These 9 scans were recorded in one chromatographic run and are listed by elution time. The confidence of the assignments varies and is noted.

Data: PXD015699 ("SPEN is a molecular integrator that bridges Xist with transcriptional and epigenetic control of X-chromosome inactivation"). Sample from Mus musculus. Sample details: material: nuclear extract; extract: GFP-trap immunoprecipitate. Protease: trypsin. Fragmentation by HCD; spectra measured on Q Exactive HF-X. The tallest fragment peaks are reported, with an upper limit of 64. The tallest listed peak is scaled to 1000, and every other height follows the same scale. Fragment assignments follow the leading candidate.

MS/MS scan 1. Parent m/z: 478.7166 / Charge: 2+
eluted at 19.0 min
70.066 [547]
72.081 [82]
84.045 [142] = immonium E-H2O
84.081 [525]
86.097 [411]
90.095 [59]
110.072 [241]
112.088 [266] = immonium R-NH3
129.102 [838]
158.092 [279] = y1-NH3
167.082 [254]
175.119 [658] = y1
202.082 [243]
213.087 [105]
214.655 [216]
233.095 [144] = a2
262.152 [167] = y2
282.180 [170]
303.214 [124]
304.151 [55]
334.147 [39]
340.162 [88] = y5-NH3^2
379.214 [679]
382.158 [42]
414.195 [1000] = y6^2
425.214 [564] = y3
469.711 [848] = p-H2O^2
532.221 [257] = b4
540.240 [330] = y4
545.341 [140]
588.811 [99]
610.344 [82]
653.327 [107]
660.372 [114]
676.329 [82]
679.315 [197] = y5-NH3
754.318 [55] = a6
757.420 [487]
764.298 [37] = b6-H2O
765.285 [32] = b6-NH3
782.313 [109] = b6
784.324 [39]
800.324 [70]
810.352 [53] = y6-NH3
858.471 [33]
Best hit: EMRDYSR (prob. 0.99)
Stretches of unproven order: M2-R3

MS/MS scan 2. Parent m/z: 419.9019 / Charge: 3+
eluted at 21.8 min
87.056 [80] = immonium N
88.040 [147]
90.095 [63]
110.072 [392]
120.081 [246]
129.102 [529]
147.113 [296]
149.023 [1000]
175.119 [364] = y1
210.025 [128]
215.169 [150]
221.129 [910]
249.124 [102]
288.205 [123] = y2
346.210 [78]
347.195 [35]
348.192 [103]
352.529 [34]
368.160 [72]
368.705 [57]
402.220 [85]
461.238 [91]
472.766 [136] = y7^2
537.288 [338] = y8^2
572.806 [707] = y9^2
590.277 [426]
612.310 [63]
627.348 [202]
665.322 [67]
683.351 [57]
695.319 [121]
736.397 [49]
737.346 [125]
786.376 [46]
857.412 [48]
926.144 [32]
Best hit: LAEKERNELR (prob. 0.95)
Stretches of unproven order: K4-E8

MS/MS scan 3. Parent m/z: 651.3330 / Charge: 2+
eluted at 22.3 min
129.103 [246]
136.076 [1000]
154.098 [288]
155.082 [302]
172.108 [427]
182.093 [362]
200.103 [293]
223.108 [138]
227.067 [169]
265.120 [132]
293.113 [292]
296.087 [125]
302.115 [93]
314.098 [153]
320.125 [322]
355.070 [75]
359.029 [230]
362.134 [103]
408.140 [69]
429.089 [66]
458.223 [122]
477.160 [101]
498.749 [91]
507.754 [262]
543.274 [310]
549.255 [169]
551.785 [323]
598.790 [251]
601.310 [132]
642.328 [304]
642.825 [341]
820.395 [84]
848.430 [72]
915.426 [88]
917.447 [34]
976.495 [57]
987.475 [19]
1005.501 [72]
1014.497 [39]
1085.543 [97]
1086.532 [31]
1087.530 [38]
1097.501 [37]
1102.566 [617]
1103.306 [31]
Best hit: no reliable match

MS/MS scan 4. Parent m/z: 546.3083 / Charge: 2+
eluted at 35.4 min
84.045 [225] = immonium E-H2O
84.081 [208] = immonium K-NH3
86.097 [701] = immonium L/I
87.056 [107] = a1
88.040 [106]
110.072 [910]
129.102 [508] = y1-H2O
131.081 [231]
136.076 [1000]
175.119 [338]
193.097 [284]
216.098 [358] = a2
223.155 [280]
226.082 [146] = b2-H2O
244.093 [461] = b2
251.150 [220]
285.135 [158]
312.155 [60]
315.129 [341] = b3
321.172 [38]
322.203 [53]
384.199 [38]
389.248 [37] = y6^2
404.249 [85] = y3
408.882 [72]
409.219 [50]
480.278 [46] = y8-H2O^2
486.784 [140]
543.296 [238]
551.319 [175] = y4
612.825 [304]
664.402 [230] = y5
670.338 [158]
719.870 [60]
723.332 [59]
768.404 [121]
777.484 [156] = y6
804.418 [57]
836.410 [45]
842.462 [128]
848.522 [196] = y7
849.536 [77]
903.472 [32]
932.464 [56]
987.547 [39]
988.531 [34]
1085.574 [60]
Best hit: NEAIIFKEK (prob. 0.99)
Stretches of unproven order: N1-E2, K7-K9

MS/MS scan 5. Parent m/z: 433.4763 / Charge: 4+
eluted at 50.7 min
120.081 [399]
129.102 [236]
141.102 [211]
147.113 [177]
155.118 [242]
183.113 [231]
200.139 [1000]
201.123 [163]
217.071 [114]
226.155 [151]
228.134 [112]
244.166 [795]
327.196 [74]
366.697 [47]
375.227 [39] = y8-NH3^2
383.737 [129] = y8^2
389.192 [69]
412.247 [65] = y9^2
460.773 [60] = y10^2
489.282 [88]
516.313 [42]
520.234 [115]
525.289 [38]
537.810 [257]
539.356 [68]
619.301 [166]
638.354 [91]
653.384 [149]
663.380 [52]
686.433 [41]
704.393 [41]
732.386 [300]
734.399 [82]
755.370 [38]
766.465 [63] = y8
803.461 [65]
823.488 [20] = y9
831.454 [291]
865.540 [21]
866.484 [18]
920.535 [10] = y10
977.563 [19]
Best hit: AGDQGVPGEPGAVGPLGPR (prob. 0.60)

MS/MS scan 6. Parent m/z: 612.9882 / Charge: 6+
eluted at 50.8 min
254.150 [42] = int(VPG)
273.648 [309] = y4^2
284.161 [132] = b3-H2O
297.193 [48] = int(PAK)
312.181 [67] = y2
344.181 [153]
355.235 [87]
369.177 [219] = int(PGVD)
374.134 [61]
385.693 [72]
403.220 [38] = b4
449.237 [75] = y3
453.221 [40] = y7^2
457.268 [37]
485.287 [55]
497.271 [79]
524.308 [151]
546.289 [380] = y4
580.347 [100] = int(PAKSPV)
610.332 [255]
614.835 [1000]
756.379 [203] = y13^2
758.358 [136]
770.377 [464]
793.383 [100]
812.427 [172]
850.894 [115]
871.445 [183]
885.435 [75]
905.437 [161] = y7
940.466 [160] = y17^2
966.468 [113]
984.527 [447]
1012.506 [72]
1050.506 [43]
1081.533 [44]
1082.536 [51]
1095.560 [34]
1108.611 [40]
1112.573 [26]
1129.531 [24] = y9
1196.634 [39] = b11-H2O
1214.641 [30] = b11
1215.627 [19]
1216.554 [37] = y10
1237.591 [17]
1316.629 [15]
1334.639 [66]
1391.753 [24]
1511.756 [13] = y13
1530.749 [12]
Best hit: STLTPTQRESIPAKSPVPGVDPVVSHSPFDPHHR (prob. 0.90)
Stretches of unproven order: S1-T4, P5-I11, P12-V17, P18-D21, P22-V24, H26-S27, P28-D30, H33-R34

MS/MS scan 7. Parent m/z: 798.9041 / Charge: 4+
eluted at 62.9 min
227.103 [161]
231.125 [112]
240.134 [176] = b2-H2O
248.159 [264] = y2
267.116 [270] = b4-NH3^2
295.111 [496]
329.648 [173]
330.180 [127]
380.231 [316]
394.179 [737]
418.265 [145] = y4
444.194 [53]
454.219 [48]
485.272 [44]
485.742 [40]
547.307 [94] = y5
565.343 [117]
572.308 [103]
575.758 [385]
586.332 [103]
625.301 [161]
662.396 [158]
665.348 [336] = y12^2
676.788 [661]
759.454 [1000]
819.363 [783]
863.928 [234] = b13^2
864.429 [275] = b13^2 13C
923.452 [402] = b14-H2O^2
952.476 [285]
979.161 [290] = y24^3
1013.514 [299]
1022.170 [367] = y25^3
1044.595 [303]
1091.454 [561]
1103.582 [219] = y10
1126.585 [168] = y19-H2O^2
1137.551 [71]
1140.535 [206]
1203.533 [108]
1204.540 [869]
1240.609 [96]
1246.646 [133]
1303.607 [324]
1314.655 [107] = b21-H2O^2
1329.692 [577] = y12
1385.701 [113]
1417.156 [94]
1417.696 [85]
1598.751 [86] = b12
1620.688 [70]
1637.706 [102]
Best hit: KEYEEIMRDYIQKHPELNISEEGITK (prob. 0.90)
Stretches of unproven order: Y3-Q12, P15-E16, L17-E21, G23-I24, T25-K26
Another precursor seems to contribute: DRDRDLYTDSDWVPPPPPVR/3 at m/z 799.39, with 565.34 (y5); 662.40 (y6); 759.45 (y7); 1044.60 (y9)

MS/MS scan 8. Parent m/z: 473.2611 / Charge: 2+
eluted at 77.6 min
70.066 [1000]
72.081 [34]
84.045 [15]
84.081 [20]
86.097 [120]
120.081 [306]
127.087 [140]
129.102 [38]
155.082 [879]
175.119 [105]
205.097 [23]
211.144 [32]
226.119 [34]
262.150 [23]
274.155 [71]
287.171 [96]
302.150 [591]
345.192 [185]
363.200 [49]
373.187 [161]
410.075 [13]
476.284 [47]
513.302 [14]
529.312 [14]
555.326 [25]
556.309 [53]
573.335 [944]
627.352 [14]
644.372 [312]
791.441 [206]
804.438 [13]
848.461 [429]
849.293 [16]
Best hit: unassigned

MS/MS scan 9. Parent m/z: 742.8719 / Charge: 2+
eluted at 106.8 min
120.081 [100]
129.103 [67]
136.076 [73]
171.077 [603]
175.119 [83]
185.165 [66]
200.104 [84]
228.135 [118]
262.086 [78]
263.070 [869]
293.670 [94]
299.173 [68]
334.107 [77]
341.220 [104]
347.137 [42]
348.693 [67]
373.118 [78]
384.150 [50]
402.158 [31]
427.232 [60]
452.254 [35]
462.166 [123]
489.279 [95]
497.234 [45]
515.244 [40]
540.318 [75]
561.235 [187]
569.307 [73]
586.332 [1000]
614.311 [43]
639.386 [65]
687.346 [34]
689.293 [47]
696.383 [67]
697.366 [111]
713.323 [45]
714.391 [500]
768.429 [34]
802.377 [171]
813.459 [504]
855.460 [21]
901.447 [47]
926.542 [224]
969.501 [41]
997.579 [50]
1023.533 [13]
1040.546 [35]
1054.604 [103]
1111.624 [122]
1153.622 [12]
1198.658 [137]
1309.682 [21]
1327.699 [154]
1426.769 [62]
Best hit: none found